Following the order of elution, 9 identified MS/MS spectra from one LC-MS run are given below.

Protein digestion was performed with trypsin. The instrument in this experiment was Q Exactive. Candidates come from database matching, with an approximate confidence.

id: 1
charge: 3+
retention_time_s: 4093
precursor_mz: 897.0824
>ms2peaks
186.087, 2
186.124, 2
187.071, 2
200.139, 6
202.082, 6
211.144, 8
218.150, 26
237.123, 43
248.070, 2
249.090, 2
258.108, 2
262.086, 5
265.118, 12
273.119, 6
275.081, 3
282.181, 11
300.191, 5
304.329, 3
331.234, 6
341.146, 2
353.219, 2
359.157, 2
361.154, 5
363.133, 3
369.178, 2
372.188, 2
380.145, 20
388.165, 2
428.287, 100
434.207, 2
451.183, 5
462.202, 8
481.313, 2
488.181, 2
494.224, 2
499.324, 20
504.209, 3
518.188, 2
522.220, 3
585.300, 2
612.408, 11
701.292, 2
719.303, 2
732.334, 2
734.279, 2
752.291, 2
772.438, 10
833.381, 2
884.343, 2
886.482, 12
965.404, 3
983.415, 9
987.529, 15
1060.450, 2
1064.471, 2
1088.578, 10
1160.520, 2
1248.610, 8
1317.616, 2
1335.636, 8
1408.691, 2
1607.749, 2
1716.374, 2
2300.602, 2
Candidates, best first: {"TYDAATM[+15.9949]NVVSNASC[+57.0215]TTNC[+57.0215]LAPLAK": "99%"}
Chemical formula: C110H181N31O41S3
Identified fragments:
m/z 186.087: int(NA)
m/z 187.071: int(DA)
m/z 200.139: y2-H2O
m/z 202.082: int(SN)
m/z 211.144: int(PL)
m/z 218.150: y2
m/z 237.123: a2
m/z 248.070: int(SC[+57.0215])
m/z 249.090: int(TM[+15.9949])
m/z 258.108: int(DAA)
m/z 262.086: int(M[+15.9949]N)
m/z 265.118: b2
m/z 273.119: int(SNA)
m/z 275.081: int(NC[+57.0215])
m/z 282.181: int(LAP)
m/z 331.234: y3
m/z 353.219: int(APLA)
m/z 359.157: int(DAAT)
m/z 361.154: int(M[+15.9949]NV)
m/z 363.133: int(TM[+15.9949]N)
m/z 372.188: int(VSNA)
m/z 380.145: b3
m/z 388.165: int(NC[+57.0215]L)
m/z 428.287: y4
m/z 451.183: b4
m/z 462.202: int(TM[+15.9949]NV)
m/z 494.224: a5
m/z 499.324: y5
m/z 504.209: b5-H2O
m/z 522.220: b5
m/z 612.408: y6
m/z 752.291: b7-H2O
m/z 772.438: y7
m/z 884.343: b8
m/z 886.482: y8
m/z 965.404: b9-H2O
m/z 983.415: b9
m/z 987.529: y9
m/z 1064.471: b10-H2O
m/z 1088.578: y10
m/z 1248.610: y11
m/z 1335.636: y12
m/z 1607.749: y15

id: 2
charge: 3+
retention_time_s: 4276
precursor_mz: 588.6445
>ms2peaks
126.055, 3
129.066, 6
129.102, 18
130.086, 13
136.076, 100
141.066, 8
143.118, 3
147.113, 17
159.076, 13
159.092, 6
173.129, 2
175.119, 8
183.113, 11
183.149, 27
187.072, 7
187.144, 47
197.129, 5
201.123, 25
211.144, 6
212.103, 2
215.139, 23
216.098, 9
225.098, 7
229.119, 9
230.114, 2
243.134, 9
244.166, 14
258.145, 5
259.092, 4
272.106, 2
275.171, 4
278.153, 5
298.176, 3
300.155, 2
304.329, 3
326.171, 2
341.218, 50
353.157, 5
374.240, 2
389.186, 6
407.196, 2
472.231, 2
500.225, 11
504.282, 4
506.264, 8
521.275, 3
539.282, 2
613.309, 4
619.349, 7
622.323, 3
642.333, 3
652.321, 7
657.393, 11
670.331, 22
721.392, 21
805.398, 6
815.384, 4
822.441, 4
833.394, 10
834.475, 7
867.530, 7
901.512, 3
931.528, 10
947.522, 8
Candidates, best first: {"HSQFIGYPISLM[+15.9949]VQK": "99%"}
Chemical formula: C81H126N20O22S
Identified fragments:
m/z 129.102: y1-H2O
m/z 130.086: y1-NH3
m/z 136.076: immonium Y
m/z 147.113: y1
m/z 225.098: b2
m/z 258.145: y2-NH3
m/z 275.171: y2
m/z 298.176: int(PIS)
m/z 353.157: b3
m/z 374.240: y3
m/z 472.231: a4
m/z 500.225: b4
m/z 521.275: y4
m/z 539.282: y9-NH3²⁺
m/z 613.309: b5
m/z 622.323: b11²⁺
m/z 642.333: a6
m/z 652.321: b6-H2O
m/z 657.393: y6-CH4SO
m/z 670.331: b6
m/z 721.392: y6
m/z 805.398: a7
m/z 815.384: b7-H2O
m/z 833.394: b7
m/z 834.475: y7
m/z 867.530: y8-CH4SO
m/z 931.528: y8

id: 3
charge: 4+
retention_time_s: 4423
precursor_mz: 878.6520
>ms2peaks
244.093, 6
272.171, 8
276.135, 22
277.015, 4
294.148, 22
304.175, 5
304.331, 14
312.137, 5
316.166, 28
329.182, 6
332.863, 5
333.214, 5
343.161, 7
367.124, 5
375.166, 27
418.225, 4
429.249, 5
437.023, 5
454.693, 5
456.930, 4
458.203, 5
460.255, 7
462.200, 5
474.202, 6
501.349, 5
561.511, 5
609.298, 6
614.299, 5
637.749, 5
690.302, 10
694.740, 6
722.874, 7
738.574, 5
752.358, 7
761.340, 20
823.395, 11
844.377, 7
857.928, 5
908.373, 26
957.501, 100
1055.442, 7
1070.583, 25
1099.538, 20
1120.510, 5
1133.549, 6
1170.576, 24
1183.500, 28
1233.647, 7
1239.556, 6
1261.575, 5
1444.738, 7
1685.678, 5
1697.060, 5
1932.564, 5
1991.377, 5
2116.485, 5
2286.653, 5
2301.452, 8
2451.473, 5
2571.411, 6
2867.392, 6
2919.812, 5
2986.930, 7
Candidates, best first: {"FRC[+57.0215]PEAM[+15.9949]FQPSFLGMEASGIHETTYNSIM[+15.9949]K": "90%"}
Chemical formula: C153H231N39O48S4
Identified fragments:
m/z 276.135: y2-H2O
m/z 294.148: y2
m/z 304.175: b2
m/z 329.182: int(ASGI)
m/z 454.693: b7²⁺
m/z 462.200: int(NSIM[+15.9949])
m/z 690.302: b5
m/z 761.340: b6
m/z 844.377: b7-CH4SO
m/z 908.373: b7
m/z 1055.442: b8
m/z 1183.500: b9
m/z 1239.556: y10
Apparently also in the isolation window: LAEPNYLPTEQDVLR (2+), giving y8 957.501, y9 1070.583, y10 1233.647, y12 1444.738

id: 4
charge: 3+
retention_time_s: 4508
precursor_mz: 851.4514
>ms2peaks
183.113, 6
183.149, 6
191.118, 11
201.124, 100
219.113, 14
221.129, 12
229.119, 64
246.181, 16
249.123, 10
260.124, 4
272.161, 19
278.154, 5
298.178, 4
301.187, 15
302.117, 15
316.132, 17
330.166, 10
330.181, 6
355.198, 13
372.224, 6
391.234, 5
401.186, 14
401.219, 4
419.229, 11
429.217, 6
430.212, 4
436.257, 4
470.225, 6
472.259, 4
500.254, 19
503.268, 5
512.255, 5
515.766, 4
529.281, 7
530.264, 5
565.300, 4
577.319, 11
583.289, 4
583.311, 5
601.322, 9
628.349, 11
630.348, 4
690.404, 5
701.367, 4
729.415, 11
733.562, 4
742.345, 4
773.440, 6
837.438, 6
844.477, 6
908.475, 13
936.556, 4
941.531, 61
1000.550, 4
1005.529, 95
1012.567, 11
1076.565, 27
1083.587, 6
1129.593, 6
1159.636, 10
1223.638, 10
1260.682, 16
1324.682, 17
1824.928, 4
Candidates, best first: {"VETGTLKPGM[+15.9949]VVTFAPAM[+15.9949]LTTEVK": "99%"}
Chemical formula: C113H190N26O36S2
Identified fragments:
m/z 191.118: int(FA-CO)
m/z 201.124: a2
m/z 219.113: int(FA)
m/z 221.129: int(TF-CO)
m/z 229.119: b2
m/z 246.181: y2
m/z 249.123: int(TF)
m/z 260.124: int(TGT)
m/z 272.161: int(GTL)
m/z 302.117: int(PGM[+15.9949])
m/z 316.132: int(PAM[+15.9949])
m/z 330.166: b3
m/z 401.186: int(PGM[+15.9949]V)
m/z 419.229: int(VTFA)
m/z 429.217: int(PAM[+15.9949]L)
m/z 430.212: int(KPGM[+15.9949])
m/z 470.225: b5-H2O
m/z 500.254: int(PGM[+15.9949]VV)
m/z 503.268: y9²⁺
m/z 515.766: b10²⁺
m/z 530.264: int(PAM[+15.9949]LT)
m/z 565.300: b11²⁺
m/z 577.319: y5
m/z 583.311: b6-H2O
m/z 601.322: b6
m/z 690.404: y6
m/z 729.415: b7
m/z 773.440: y7-CH4SO
m/z 837.438: y7
m/z 844.477: y8-CH4SO
m/z 908.475: y8
m/z 941.531: y9-CH4SO
m/z 1005.529: y9
m/z 1012.567: y10-CH4SO
m/z 1076.565: y10
m/z 1083.587: y20²⁺
m/z 1129.593: b11
m/z 1159.636: y11-CH4SO
m/z 1223.638: y11
m/z 1260.682: y12-CH4SO
m/z 1324.682: y12

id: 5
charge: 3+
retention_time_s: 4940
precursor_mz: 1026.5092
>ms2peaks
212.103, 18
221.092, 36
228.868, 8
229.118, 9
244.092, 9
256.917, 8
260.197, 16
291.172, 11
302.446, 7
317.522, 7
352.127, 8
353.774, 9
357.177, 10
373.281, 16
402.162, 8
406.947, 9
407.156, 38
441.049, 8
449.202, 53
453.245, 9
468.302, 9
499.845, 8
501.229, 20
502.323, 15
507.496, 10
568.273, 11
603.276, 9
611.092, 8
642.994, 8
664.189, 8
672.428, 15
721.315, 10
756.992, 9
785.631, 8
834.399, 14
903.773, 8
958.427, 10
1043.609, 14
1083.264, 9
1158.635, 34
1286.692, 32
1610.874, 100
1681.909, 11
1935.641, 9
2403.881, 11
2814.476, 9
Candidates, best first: {"YGIDATNVGDEGGFAPNIQDNKEGLELLK": "90%"}
Chemical formula: C134H209N35O48
Identified fragments:
m/z 212.103: int(PN)
m/z 221.092: b2
m/z 229.118: int(ID)
m/z 244.092: int(QD)
m/z 260.197: y2
m/z 357.177: int(IQD)
m/z 373.281: y3
m/z 402.162: int(DATN)
m/z 449.202: b4
m/z 453.245: int(PNIQ)
m/z 502.323: y4
m/z 568.273: int(PNIQD)
m/z 603.276: b6-H2O
m/z 672.428: y6
m/z 834.399: b8
m/z 1043.609: y9
m/z 1158.635: y10
m/z 1286.692: y11
m/z 1610.874: y14
m/z 1681.909: y15

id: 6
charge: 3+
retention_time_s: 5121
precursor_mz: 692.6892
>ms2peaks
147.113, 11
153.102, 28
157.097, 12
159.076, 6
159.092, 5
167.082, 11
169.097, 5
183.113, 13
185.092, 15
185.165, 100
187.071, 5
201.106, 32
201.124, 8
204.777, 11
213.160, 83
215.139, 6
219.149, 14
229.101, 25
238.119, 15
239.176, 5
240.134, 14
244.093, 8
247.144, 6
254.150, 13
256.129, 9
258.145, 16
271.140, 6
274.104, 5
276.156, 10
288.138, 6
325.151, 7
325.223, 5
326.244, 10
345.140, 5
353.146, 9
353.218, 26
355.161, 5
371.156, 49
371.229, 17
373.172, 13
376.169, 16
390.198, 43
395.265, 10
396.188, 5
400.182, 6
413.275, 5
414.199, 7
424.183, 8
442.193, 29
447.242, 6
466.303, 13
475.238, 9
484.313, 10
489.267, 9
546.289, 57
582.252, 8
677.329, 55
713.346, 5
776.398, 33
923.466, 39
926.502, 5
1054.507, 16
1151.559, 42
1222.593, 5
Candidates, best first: {"VIISAPSADAPMFVMGVNEK": "99%"}
Chemical formula: C92H150N22O28S2
Identified fragments:
m/z 147.113: y1
m/z 157.097: int(GV)
m/z 159.076: int(SA)
m/z 167.082: int(PS-H2O)
m/z 169.097: int(AP)
m/z 183.113: int(IS-H2O)
m/z 185.092: int(PS)
m/z 185.165: a2
m/z 187.071: int(AD)
m/z 201.106: int(PM-CO)
m/z 201.124: int(IS)
m/z 213.160: b2
m/z 219.149: int(FV-CO)
m/z 229.101: int(PM)
m/z 238.119: int(SAP-H2O)
m/z 244.093: int(NE)
m/z 247.144: int(FV)
m/z 256.129: int(SAP)
m/z 258.145: y2-H2O
m/z 271.140: int(GVN)
m/z 274.104: int(SAD)
m/z 276.156: y2
m/z 288.138: int(VMG)
m/z 326.244: b3
m/z 345.140: int(SADA)
m/z 355.161: int(ADAP)
m/z 371.156: int(PSAD)
m/z 373.172: y3-NH3
m/z 376.169: int(PMF)
m/z 390.198: y3
m/z 395.265: b4-H2O
m/z 400.182: int(GVNE)
m/z 413.275: b4
m/z 442.193: int(PSADA)
m/z 466.303: b5-H2O
m/z 475.238: int(PMFV)
m/z 484.313: b5
m/z 489.267: y4
m/z 546.289: y5
m/z 677.329: y6
m/z 776.398: y7
m/z 923.466: y8
m/z 1054.507: y9
m/z 1151.559: y10
m/z 1222.593: y11

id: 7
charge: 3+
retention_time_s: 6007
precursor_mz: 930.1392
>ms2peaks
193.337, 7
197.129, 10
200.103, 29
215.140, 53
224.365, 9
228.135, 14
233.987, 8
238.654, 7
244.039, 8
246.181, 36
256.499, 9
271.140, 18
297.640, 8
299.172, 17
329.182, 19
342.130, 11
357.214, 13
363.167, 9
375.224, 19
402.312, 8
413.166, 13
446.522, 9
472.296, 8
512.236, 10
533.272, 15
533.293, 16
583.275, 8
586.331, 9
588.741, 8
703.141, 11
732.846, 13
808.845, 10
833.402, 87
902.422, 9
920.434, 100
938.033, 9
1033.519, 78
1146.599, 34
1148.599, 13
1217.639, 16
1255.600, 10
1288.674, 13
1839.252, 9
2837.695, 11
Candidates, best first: {"TINPDEAVAYGAAVQAAILSGDQSAEVK": "90%"}
Chemical formula: C120H194N32O44
Identified fragments:
m/z 197.129: b2-H2O
m/z 200.103: int(QA)
m/z 215.140: b2
m/z 228.135: int(IN)
m/z 246.181: y2
m/z 271.140: int(QAA)
m/z 299.172: int(AVQ)
m/z 329.182: b3
m/z 342.130: int(PDE)
m/z 357.214: y3-H2O
m/z 363.167: int(AYGA)
m/z 375.224: y3
m/z 413.166: int(PDEA)
m/z 512.236: int(PDEAV)
m/z 533.293: y5
m/z 583.275: int(PDEAVA)
m/z 833.402: y8
m/z 902.422: y9-H2O
m/z 920.434: y9
m/z 1033.519: y10
m/z 1146.599: y11
m/z 1217.639: y12
m/z 1255.600: b13-H2O
m/z 1288.674: y13

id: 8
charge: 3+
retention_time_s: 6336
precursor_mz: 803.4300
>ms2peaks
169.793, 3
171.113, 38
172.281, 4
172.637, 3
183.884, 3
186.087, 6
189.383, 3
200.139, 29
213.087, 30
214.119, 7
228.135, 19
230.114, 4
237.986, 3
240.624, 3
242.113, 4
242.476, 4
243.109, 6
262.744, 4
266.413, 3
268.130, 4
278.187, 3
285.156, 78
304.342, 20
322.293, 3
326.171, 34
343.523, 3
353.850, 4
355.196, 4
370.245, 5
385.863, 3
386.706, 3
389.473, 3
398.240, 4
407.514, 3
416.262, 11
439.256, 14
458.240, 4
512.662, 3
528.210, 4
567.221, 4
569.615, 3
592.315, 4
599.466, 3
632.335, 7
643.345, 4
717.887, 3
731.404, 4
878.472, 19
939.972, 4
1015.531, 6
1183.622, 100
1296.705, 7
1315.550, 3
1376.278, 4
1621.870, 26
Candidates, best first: {"AVNLGQGFPDLLPAHFVSEALGR": "99%"}
Chemical formula: C110H170N30O31
Identified fragments:
m/z 171.113: b2
m/z 186.087: int(GQ)
m/z 200.139: int(NL-CO)
m/z 213.087: int(PD)
m/z 214.119: int(VN)
m/z 228.135: int(NL)
m/z 243.109: int(GQG)
m/z 268.130: b3-NH3
m/z 285.156: b3
m/z 326.171: int(PDL)
m/z 370.245: a4
m/z 398.240: b4
m/z 416.262: y4
m/z 439.256: int(PDLL)
m/z 592.315: y11²⁺
m/z 632.335: y6
m/z 731.404: y7
m/z 878.472: y8
m/z 1015.531: y9
m/z 1183.622: y11
m/z 1296.705: y12
m/z 1621.870: y15

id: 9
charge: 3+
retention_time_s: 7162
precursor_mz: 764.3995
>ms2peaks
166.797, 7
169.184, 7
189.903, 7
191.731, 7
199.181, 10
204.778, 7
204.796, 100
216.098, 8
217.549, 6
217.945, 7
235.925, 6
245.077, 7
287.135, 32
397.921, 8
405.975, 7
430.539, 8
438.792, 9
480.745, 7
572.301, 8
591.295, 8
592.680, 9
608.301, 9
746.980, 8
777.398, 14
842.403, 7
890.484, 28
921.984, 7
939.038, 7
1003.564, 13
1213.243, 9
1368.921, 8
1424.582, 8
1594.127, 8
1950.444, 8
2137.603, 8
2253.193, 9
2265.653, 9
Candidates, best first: {"TNAITAATEAAC[+57.0215]LILSVDETVK": "90%"}
Chemical formula: C97H167N25O36S
Identified fragments:
m/z 216.098: b2
m/z 287.135: b3
m/z 572.301: b6
m/z 591.295: y5
m/z 777.398: y7
m/z 890.484: y8
m/z 1003.564: y9